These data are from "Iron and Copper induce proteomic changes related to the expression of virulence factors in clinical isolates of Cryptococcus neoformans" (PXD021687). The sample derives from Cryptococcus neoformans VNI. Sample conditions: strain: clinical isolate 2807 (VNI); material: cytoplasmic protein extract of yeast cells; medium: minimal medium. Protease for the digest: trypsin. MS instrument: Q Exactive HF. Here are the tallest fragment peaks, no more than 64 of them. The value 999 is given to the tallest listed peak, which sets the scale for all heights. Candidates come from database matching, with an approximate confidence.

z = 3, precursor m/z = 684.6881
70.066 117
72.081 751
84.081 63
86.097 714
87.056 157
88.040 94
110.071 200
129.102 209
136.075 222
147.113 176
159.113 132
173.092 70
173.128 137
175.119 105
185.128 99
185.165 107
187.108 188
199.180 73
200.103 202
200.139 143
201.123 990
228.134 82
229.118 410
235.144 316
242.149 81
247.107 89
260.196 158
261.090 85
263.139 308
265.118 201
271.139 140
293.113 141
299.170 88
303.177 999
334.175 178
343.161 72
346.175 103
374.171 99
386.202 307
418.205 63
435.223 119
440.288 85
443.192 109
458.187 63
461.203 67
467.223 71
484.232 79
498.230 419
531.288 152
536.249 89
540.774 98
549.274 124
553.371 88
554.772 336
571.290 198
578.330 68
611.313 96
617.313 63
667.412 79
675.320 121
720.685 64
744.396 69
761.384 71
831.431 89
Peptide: DINDGKSQHILSNVIDQR, 0.99
Chemical formula: C85H142N28O31; Intensity explained: 53%; Species: Cryptococcus neoformans; Observed mass: 2051.042 Da; Order not fixed by the main ion series: D1-I2, G5-H9, N13-V14
Fragment ions:
72.081,imm V
84.081,imm K-17
86.097,imm L/I
87.056,imm N
88.040,a1
110.071,imm H
175.119,y1
200.139,internal-IN-28
201.123,a2
228.134,internal-IN
229.118,b2
303.177,y2
343.161,b3
418.205,y3
458.187,b4
498.230,b9^2
531.288,y4
554.772,b10^2
611.313,b11^2
744.396,y6
761.384,b14^2
831.431,y7